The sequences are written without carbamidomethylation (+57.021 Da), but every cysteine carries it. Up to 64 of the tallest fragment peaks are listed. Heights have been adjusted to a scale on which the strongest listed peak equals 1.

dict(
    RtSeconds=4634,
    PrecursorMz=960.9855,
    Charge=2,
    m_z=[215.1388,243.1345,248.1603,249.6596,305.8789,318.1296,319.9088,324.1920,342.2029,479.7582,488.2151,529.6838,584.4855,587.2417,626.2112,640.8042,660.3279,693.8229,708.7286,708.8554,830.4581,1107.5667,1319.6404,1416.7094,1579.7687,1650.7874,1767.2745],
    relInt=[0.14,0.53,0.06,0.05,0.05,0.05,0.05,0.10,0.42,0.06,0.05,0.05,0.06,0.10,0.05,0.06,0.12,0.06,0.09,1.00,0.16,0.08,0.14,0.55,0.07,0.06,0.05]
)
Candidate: ELVYPPDYNPEGK(lac)VTK (35%)
Observed mass: 1919.956 Da
Annotated peaks: 248.1603 = y2, 830.4581 = y7, 1107.5667 = y9, 1319.6404 = y11, 660.3279 = y11 2+, 1416.7094 = y12, 708.8554 = y12 2+, 1579.7687 = y13, 243.1345 = b2, 342.2029 = b3, 324.1920 = b3-H2O, 215.1388 = a2

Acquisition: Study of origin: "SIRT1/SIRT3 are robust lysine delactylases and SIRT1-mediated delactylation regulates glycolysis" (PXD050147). This one is from Homo sapiens. HepG2 cell lysates were digested in solution with trypsin. Peptides were enriched with pan anti-Kla or pan anti-Kac antibody beads in NETN buffer, eluted with 0.1% TFA, and analysed label-free on a Q Exactive HF. Digestion of the proteins employed trypsin. The instrument in this experiment was Q Exactive HF; ions were fragmented by HCD.